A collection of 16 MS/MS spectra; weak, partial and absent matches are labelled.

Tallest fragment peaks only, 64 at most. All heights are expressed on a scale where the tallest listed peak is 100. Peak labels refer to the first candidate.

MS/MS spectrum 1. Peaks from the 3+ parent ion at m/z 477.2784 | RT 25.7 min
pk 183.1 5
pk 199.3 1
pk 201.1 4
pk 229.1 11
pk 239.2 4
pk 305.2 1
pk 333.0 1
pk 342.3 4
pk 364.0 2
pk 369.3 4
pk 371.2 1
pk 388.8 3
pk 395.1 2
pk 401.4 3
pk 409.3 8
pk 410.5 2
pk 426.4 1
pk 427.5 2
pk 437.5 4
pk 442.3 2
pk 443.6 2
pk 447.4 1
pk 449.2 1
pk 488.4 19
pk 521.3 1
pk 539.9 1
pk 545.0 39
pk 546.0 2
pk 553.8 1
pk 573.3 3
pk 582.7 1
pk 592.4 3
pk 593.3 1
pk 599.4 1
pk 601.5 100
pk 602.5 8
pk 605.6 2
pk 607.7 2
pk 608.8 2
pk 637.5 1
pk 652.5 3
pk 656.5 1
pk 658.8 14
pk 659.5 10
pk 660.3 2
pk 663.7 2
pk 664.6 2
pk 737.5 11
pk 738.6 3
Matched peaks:
737.5	y(6)
369.3	y(6)(2+)
488.4	y(8)(2+)
545.0	y(9)(2+)
601.5	y(10)(2+)
658.8	y(11)(2+)
229.1	b(2)
342.3	b(3)
201.1	a(2)
738.6	y(6) 13C
Possible sequences:
#1 LDLITHPLENVR[Label:13C(6)15N(4)] (0.99)

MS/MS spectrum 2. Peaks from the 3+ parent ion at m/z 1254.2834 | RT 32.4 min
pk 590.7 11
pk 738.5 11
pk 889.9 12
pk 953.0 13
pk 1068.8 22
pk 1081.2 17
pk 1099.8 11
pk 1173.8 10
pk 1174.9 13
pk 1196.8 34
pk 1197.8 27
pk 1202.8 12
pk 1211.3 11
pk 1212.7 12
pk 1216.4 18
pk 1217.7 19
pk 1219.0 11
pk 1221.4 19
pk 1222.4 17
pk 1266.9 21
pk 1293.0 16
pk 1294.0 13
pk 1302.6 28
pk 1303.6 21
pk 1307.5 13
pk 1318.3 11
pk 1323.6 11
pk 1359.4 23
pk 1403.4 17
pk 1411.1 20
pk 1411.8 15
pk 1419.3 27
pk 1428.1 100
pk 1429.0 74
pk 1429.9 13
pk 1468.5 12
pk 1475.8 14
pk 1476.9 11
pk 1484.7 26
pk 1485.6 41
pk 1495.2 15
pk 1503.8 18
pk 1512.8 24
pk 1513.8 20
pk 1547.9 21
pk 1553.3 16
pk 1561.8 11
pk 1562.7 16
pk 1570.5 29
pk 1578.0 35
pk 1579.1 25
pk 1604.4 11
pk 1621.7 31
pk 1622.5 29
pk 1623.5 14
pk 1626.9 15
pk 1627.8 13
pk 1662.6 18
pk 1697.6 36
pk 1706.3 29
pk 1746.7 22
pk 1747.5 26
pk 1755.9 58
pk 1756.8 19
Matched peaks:
1196.8	y(10)
1547.9	y(13)
1068.8	y(19)(2+)
1428.1	y(26)(2+)
1578.0	y(28)(2+)
1621.7	y(29)(2+)
1570.5	b(28)(2+)
1626.9	b(29)(2+)
1217.7	b(23)-H2O(2+)
1503.8	b(27)-H2O(2+)
1484.7	y(27)(2+) or a(14)
1512.8	b(14) or b(27)(2+)
1706.3	y(31)(2+) or b(31)(2+)
1197.8	y(10) 13C
Possible sequences:
#1 EGYGLSWNPNLSGHLLSASDDHTIC[Carbamidomethyl]LWDISAVPK[Label:13C(6)15N(2)] (0.90)

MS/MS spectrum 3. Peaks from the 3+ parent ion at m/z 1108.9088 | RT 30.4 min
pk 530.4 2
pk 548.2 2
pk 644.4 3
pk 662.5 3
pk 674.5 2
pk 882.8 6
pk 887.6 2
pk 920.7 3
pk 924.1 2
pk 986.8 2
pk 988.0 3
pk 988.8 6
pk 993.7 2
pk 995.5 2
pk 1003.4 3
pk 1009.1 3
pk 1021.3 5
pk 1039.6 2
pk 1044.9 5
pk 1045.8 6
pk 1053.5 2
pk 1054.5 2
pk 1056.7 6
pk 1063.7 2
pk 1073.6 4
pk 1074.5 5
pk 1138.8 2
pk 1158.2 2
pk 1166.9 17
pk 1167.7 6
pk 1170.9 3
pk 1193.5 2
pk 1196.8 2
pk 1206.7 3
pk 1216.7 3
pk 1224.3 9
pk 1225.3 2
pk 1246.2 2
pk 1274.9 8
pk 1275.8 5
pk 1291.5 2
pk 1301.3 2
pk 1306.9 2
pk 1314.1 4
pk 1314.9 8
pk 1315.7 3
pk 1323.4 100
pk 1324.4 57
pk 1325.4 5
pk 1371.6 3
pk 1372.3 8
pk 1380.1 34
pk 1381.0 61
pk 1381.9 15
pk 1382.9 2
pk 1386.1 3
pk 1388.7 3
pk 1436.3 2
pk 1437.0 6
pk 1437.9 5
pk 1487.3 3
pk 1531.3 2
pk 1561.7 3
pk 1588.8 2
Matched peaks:
674.5	y(7)
1388.7	y(14)
1588.8	y(16)
988.8	y(19)(2+)
1166.9	y(23)(2+)
1224.3	y(24)(2+)
1274.9	y(25)(2+)
1323.4	y(26)(2+)
1380.1	y(27)(2+)
1437.0	y(28)(2+)
1487.3	y(29)(2+)
548.2	b(5)-H2O
Possible sequences:
#1 TYSTINPTDGSVIC[Carbamidomethyl]QVSLAQVSDVDK[Label:13C(6)15N(2)]AVAAAK[Label:13C(6)15N(2)] (0.90)

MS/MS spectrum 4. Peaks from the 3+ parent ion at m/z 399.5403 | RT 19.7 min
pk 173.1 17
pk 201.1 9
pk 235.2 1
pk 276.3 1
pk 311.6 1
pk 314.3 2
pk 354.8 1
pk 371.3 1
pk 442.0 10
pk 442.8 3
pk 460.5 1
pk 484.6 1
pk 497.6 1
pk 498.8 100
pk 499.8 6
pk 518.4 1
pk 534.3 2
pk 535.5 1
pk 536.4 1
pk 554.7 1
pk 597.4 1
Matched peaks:
442.0	y(7)(2+)
498.8	y(8)(2+)
201.1	b(2)
173.1	a(2)
Possible sequences:
#1 SLLDAC[Carbamidomethyl]EGR[Label:13C(6)15N(4)]R[Label:13C(6)15N(4)] (0.60)

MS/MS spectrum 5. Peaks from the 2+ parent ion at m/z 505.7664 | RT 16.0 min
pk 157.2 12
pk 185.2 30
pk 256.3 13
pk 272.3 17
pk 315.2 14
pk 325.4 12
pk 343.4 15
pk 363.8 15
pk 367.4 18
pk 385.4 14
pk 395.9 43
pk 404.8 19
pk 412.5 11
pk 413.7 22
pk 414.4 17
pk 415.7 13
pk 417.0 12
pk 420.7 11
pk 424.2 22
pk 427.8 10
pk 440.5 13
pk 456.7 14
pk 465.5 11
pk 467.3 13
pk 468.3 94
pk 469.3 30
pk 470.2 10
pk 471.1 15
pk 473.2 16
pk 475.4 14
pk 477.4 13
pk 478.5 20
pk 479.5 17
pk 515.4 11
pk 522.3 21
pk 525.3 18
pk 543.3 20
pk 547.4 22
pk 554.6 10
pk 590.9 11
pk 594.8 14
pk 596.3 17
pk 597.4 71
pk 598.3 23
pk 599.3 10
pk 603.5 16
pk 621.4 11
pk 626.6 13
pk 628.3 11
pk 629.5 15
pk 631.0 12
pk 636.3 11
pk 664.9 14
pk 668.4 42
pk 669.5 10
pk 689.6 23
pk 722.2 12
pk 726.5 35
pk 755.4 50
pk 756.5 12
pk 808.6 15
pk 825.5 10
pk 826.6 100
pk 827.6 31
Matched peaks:
468.3	y(4)
597.4	y(5)
668.4	y(6)
755.4	y(7)
826.6	y(8)
256.3	b(3)
343.4	b(4)
414.4	b(5)
543.3	b(6)
525.3	b(6)-H2O
157.2	a(2)
315.2	a(4)
185.2	y(1) or b(2)
469.3	y(4) 13C
598.3	y(5) 13C
669.5	y(6) 13C
756.5	y(7) 13C
827.6	y(8) 13C
Possible sequences:
#1 IAASAEPADR[Label:13C(6)15N(4)] (0.99)

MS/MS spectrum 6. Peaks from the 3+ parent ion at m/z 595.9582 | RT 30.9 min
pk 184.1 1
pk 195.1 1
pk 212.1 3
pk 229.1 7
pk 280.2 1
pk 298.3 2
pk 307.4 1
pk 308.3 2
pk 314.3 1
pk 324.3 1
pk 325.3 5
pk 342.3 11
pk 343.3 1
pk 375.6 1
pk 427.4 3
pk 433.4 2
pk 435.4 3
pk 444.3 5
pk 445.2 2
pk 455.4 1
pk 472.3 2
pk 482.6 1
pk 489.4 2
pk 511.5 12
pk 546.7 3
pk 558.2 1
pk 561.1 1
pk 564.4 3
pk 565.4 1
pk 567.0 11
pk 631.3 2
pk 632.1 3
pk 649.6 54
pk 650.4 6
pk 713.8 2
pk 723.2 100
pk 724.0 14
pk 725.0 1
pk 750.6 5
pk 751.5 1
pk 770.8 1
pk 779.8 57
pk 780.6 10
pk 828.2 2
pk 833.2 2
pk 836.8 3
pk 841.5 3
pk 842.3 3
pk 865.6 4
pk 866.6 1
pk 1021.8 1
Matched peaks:
435.4	y(3)
564.4	y(4)
750.6	y(5)
865.6	y(6)
511.5	y(8)(2+)
649.6	y(10)(2+)
723.2	y(11)(2+)
779.8	y(12)(2+)
836.8	y(13)(2+)
229.1	b(2)
342.3	b(3)
489.4	b(4)
567.0	y(9)-H2O(2+)
212.1	b(2)-NH3
325.3	b(3)-NH3
472.3	b(4)-NH3
565.4	y(4) 13C
751.5	y(5) 13C
866.6	y(6) 13C
Possible sequences:
#1 NNLFFEGVDWEHIR[Label:13C(6)15N(4)] (0.99)

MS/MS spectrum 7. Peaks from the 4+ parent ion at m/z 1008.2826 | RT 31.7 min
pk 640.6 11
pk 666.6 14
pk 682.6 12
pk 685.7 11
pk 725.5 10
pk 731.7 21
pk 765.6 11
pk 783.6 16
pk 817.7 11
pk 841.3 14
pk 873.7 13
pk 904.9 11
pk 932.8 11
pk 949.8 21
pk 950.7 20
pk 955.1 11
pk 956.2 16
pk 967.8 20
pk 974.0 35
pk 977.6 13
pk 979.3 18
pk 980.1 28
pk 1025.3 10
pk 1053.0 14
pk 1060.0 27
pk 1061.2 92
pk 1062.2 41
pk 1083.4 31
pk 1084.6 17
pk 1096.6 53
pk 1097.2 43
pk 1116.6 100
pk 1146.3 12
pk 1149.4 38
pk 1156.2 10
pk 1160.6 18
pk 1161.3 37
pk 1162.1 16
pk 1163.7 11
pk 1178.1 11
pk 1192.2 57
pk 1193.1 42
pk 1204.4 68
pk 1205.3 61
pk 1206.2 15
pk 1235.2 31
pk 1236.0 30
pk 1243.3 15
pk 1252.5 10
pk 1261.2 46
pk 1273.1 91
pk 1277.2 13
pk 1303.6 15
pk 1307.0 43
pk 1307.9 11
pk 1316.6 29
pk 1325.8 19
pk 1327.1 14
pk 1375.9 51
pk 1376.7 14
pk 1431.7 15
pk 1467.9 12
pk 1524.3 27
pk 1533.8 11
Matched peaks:
1061.2	y(19)(2+)
731.7	y(20)(3+)
1161.3	y(21)(2+)
1261.2	y(23)(2+)
841.3	y(23)(3+)
1375.9	y(25)(2+)
1467.9	y(27)(2+)
1083.4	y(30)(3+)
1116.6	y(31)(3+)
1149.4	y(32)(3+)
1192.2	y(33)(3+)
1235.2	y(34)(3+)
1273.1	y(35)(3+)
783.6	b(7)
967.8	b(9)
1431.7	y(12)-H2O
725.5	y(12)(2+) or y(20)-H2O(3+)
1096.6	b(10) or y(20)(2+)
1204.4	y(22)(2+) or b(34)(3+)
Possible sequences:
#1 LTLEQVVAIEALTQLSEAPSESSSPSK[Label:13C(6)15N(2)]PEK[Label:13C(6)15N(2)]DEEAHQK[Label:13C(6)15N(2)] (0.99)

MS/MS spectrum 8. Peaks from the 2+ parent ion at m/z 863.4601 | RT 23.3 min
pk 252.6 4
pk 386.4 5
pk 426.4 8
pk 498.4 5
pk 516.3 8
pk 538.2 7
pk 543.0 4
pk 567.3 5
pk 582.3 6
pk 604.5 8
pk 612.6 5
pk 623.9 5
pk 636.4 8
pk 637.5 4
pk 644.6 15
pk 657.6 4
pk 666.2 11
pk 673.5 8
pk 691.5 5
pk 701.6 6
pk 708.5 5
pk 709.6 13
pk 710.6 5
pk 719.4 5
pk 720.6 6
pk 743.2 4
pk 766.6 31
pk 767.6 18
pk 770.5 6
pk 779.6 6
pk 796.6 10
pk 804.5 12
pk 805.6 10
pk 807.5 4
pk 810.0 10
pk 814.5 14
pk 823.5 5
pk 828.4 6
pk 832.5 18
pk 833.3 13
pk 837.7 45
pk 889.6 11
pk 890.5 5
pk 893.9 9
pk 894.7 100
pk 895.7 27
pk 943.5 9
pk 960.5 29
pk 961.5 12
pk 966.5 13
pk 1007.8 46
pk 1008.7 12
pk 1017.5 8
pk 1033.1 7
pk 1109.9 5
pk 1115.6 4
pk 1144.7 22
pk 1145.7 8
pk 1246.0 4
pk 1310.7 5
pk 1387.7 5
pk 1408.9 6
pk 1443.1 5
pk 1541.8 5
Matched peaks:
426.4	y(4)
612.6	y(6)
709.6	y(7)
766.6	y(8)
837.7	y(9)
894.7	y(10)
1007.8	y(11)
1144.7	y(12)
1246.0	y(13)
1408.9	y(14)
582.3	b(5)
719.4	b(6)
832.5	b(7)
889.6	b(8)
960.5	b(9)
1017.5	b(10)
1443.1	b(15)
1541.8	b(16)
701.6	b(6)-H2O
814.5	b(7)-H2O
804.5	a(7)
710.6	y(7) 13C
767.6	y(8) 13C
890.5	b(8) 13C
895.7	y(10) 13C
961.5	b(9) 13C
1008.7	y(11) 13C
1145.7	y(12) 13C
Possible sequences:
#1 GPYYTHLGAGPSVAAVR[Label:13C(6)15N(4)] (0.99)

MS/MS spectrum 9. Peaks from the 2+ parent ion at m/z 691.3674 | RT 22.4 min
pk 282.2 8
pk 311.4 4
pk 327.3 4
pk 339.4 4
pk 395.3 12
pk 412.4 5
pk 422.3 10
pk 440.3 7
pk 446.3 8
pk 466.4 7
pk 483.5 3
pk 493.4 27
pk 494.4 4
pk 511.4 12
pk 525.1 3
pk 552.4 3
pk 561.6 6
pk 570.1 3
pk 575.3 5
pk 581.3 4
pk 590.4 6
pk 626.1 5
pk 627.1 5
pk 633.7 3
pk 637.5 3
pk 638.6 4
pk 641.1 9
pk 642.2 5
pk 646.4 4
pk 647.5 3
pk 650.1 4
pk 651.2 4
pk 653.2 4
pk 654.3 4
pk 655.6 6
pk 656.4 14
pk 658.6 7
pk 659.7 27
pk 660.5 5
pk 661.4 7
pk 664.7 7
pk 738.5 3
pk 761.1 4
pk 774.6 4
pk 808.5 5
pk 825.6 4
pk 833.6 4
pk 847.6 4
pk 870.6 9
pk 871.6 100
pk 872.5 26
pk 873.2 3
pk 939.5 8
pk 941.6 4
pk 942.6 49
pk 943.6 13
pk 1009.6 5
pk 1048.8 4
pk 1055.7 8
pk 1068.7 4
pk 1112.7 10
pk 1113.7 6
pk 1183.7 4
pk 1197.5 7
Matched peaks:
446.3	y(4)
774.6	y(7)
871.6	y(8)
942.6	y(9)
1055.7	y(10)
1112.7	y(11)
1183.7	y(12)
641.1	y(13)(2+)
327.3	b(4)
440.3	b(5)
511.4	b(6)
656.4	y(6)-NH3
422.3	b(5)-H2O
493.4	b(6)-H2O
590.4	b(7)-H2O
412.4	a(5)
872.5	y(8) 13C
943.6	y(9) 13C
1113.7	y(11) 13C
Possible sequences:
#1 TPAGLAPTNLSSSR[Label:13C(6)15N(4)] (0.99)

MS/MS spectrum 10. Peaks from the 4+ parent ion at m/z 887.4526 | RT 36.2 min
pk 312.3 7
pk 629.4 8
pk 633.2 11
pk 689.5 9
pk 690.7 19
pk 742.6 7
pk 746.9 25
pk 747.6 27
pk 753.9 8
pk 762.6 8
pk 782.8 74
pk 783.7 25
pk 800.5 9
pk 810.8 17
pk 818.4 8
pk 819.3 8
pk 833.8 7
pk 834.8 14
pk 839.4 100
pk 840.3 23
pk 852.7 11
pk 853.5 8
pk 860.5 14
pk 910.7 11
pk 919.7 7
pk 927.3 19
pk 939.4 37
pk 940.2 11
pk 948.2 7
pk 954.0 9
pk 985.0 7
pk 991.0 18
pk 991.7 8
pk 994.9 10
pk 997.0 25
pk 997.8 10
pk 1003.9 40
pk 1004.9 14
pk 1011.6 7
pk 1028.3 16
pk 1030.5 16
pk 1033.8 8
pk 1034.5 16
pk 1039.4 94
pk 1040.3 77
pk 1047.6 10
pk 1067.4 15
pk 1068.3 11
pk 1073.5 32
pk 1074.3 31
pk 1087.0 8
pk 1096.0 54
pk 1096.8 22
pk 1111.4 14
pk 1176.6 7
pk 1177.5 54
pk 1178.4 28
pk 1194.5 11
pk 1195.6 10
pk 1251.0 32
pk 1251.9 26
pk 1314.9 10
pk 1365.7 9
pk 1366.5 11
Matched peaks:
629.4	y(5)
742.6	y(6)
746.9	y(12)(2+)
782.8	y(13)(2+)
839.4	y(14)(2+)
939.4	y(16)(2+)
1003.9	y(17)(2+)
1039.4	y(18)(2+)
1096.0	y(19)(2+)
1251.0	y(21)(2+)
1314.9	y(22)(2+)
1365.7	y(23)(2+)
910.7	y(23)(3+)
1073.5	y(27)(3+)
818.4	b(7)
1194.5	b(10)
1028.3	b(18)(2+)
1047.6	b(9) or y(8)-NH3
1177.5	y(9) or y(20)(2+)
1195.6	b(10) 13C
Possible sequences:
#1 DTLTEEETQFYIAETVLAIDSIH[Carbamidomethyl]QLGFIHR (0.45)
#2 DTLTEEETQFYIAETVLAID[Carbamidomethyl]SIHQLGFIHR (0.15)
#3 DTLTEEETQFYIAETVLAIDSIHQLGFIH[Carbamidomethyl]R (0.10)
The doubt is over which residue is modified.

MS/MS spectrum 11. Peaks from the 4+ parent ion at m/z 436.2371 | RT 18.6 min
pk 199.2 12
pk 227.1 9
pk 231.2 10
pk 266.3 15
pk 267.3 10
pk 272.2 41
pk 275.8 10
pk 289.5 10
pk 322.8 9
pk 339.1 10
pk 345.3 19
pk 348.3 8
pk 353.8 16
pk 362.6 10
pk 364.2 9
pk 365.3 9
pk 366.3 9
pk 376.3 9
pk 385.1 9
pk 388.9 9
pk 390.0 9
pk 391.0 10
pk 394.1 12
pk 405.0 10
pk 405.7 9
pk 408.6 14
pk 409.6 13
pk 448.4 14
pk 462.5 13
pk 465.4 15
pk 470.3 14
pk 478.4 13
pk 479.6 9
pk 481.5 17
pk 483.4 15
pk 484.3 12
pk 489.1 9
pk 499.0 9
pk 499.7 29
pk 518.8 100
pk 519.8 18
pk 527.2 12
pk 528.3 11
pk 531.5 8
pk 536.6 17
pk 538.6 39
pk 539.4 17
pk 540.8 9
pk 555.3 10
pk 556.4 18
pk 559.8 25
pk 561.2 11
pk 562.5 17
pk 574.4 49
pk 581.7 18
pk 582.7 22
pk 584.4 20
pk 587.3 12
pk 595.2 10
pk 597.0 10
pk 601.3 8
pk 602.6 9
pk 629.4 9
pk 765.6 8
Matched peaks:
272.2	y(2)
538.6	y(4)
483.4	y(8)(2+)
518.8	y(9)(2+)
266.3	b(2)
465.4	b(4)
574.4	b(10)(2+)
366.3	a(3)
Possible sequences:
#1 KHQALQAE[Carbamidomethyl]IAGHEPR (0.50)
#2 KHQALQAEIAGH[Carbamidomethyl]EPR (0.15)
#3 KHQALQAEIAGHE[Carbamidomethyl]PR (0.05)
The doubt is over which residue is modified.

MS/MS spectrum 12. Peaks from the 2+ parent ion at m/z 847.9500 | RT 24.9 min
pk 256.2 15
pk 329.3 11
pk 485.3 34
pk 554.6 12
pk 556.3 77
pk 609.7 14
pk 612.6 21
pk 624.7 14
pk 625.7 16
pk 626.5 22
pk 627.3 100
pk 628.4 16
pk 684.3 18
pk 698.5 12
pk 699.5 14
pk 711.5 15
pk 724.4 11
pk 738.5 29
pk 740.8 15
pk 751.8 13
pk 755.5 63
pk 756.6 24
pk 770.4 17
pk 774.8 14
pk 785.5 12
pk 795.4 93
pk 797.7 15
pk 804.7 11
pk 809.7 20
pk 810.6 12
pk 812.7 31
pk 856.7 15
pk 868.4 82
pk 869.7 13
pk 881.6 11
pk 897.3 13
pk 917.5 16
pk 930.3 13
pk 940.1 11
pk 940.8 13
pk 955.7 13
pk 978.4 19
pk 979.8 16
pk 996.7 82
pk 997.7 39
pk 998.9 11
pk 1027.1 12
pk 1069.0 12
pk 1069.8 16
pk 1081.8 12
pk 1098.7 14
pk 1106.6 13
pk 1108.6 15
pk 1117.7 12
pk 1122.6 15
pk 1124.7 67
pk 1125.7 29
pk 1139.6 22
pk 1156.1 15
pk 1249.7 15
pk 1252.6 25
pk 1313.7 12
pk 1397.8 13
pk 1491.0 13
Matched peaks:
256.2	y(2)
485.3	y(4)
556.3	y(5)
627.3	y(6)
755.5	y(7)
868.4	y(8)
996.7	y(9)
1124.7	y(10)
1252.6	y(11)
699.5	b(6)
1139.6	b(10)
1106.6	y(10)-H2O
1122.6	b(10)-NH3
628.4	y(6) 13C
756.6	y(7) 13C
997.7	y(9) 13C
1125.7	y(10) 13C
Possible sequences:
#1 LESLQQQLQAANDAR[Label:13C(6)15N(4)] (0.99)

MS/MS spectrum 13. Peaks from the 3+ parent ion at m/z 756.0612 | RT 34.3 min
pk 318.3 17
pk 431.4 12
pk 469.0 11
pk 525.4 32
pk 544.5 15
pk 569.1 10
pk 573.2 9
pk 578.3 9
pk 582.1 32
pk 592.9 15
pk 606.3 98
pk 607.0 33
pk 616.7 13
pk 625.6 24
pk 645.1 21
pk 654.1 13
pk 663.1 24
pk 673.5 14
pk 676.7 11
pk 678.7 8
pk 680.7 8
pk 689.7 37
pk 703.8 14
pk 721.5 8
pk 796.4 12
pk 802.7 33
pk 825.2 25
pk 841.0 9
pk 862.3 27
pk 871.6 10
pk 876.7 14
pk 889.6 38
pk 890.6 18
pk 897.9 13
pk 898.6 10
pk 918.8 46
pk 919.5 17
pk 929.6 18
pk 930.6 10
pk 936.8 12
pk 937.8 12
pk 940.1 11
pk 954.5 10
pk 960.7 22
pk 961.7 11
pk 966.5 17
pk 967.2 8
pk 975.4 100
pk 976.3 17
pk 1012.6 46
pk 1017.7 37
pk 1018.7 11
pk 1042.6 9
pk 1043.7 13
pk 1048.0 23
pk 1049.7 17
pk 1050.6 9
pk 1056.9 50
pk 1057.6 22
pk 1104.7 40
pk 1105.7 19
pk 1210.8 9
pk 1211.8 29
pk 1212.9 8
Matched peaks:
318.3	y(2)
431.4	y(3)
544.5	y(4)
673.5	y(5)
802.7	y(6)
889.6	y(7)
960.7	y(8)
1017.7	y(9)
1104.7	y(10)
469.0	b(7)(2+)
1049.7	b(8)
525.4	b(8)(2+)
582.1	b(9)(2+)
625.6	b(10)(2+)
654.1	b(11)(2+)
689.7	b(12)(2+)
862.3	b(15)(2+)
918.8	b(16)(2+)
975.4	b(17)(2+)
1056.9	b(18)(2+)
871.6	y(7)-H2O
919.5	b(7)-NH3
645.1	b(11)-H2O(2+)
680.7	b(12)-H2O(2+)
890.6	y(7) 13C
961.7	y(8) 13C
1018.7	y(9) 13C
1050.6	b(8) 13C
1105.7	y(10) 13C
Possible sequences:
#1 NFHVFYQLLSGASEELLYK[Label:13C(6)15N(2)] (0.99)

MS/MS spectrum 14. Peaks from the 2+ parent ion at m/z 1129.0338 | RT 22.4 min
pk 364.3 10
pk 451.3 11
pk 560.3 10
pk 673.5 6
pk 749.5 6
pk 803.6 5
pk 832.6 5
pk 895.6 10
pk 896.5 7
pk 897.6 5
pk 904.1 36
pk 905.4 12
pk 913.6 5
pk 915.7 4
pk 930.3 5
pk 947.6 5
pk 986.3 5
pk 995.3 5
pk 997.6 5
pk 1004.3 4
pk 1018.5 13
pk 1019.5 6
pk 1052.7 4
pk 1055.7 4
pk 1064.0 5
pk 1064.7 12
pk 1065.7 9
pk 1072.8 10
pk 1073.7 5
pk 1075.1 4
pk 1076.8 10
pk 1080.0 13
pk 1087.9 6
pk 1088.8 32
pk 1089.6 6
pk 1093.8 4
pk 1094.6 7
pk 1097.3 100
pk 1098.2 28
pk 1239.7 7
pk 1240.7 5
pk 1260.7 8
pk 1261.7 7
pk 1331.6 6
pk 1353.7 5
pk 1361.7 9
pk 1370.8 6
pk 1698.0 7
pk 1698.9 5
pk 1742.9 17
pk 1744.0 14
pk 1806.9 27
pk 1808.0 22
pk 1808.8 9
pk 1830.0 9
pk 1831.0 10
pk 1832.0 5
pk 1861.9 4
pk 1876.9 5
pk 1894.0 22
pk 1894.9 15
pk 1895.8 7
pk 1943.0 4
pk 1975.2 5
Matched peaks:
560.3	y(4)
803.6	y(6)
1018.5	y(8)
1260.7	y(10)
1361.7	y(11)
1806.9	y(15)
904.1	y(15)(2+)
1894.0	y(16)
947.6	y(16)(2+)
1004.3	y(17)(2+)
1072.8	y(18)(2+)
364.3	b(3)
451.3	b(4)
749.5	b(7)
896.5	b(8)
997.6	b(9)
1239.7	b(11)
1353.7	b(12)
1698.0	b(15)
1876.9	y(16)-NH3
1094.6	b(10)-NH3
897.6	b(8) 13C
1019.5	y(8) 13C
1240.7	b(11) 13C
1261.7	y(10) 13C
1698.9	b(15) 13C
1808.0	y(15) 13C
1894.9	y(16) 13C
Possible sequences:
#1 LHISPSNM[Oxidation]TNQNTNEYLEK[Label:13C(6)15N(2)] (0.99)

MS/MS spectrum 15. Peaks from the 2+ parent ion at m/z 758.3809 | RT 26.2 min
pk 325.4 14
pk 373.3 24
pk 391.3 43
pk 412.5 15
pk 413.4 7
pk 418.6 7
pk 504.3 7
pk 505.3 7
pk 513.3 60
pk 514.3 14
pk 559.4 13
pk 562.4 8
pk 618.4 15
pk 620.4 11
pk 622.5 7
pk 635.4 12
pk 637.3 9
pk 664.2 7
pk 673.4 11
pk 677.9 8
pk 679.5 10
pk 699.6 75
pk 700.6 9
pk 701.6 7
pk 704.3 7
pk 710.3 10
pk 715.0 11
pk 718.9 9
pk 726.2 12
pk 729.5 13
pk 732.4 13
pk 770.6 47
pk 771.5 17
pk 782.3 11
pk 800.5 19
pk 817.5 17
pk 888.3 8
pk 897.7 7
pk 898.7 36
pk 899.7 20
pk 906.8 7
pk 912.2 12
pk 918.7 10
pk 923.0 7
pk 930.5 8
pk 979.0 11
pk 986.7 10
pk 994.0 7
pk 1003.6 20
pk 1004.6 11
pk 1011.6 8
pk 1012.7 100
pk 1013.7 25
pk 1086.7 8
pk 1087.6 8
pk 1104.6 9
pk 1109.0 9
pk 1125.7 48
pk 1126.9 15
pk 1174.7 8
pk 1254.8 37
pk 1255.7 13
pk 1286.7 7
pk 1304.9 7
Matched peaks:
325.4	y(3)
412.5	y(4)
513.3	y(5)
699.6	y(6)
770.6	y(7)
898.7	y(8)
1012.7	y(9)
1125.7	y(10)
1254.8	y(11)
391.3	b(3)
504.3	b(4)
618.4	b(5)
817.5	b(7)
1003.6	b(8)
1104.6	b(9)
373.3	b(3)-H2O
729.5	b(6)-NH3
800.5	b(7)-NH3
1086.7	b(9)-H2O
1087.6	b(9)-NH3
1174.7	b(10)-NH3
1286.7	b(11)-H2O
514.3	y(5) 13C
700.6	y(6) 13C
771.5	y(7) 13C
899.7	y(8) 13C
1004.6	b(8) 13C
1013.7	y(9) 13C
1126.9	y(10) 13C
1255.7	y(11) 13C
Possible sequences:
#1 C[Carbamidomethyl]TELNQAWTSLGK[Label:13C(6)15N(2)] (0.99)

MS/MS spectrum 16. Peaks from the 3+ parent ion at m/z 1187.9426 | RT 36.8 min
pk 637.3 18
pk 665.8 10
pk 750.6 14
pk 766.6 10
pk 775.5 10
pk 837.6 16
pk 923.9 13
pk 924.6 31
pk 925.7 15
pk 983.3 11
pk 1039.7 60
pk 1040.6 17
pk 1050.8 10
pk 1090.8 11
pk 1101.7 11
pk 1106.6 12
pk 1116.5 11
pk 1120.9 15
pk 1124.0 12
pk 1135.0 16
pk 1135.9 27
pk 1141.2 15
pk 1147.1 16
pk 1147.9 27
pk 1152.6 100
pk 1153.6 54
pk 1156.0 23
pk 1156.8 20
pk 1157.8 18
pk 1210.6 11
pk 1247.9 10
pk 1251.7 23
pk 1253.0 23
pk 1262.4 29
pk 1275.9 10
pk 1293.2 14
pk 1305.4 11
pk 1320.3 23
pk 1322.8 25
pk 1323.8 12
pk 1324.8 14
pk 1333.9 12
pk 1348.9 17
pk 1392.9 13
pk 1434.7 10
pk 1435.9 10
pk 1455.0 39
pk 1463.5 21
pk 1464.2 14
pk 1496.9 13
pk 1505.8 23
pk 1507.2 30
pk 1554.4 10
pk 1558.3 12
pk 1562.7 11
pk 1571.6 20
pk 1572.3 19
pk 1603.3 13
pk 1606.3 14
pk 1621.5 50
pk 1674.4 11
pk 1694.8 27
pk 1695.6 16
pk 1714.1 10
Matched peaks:
637.3	y(5)
750.6	y(6)
837.6	y(7)
1039.7	y(9)
1152.6	y(10)
1251.7	y(11)
1322.8	y(12)
1558.3	y(28)(2+)
1247.9	b(11)
1348.9	b(12)
1120.9	b(20)(2+)
1463.5	b(27)(2+)
1507.2	b(28)(2+)
1571.6	b(29)(2+)
1694.8	b(31)(2+)
1505.8	y(14)-NH3
924.6	y(8) or b(8)
1262.4	b(23)(2+) or y(23)-H2O(2+)
1040.6	y(9) 13C
1153.6	y(10) 13C
1323.8	y(12) 13C
Possible sequences:
#1 LVFSPH[Carbamidomethyl]SVPLLTSLSEDC[Carbamidomethyl]SLAVLDSSLSEVFR (0.55)
#2 [Carbamidomethyl]-LVFSPHSVPLLTSLSEDC[Carbamidomethyl]SLAVLDSSLSEVFR (0.10)
The doubt is over which residue is modified.

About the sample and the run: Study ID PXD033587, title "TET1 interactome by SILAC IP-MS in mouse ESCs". Sample species: Mus musculus. Experimental condition: material: embryonic stem cells; silac mix: empty vector IP (light) vs Tet1 FLAG IP (heavy). Enzyme used for proteolysis: trypsin. The spectra come from LTQ Orbitrap Velos, and fragmentation was by CID. Fragments were measured at unit resolution, so match them within 0.5 m/z.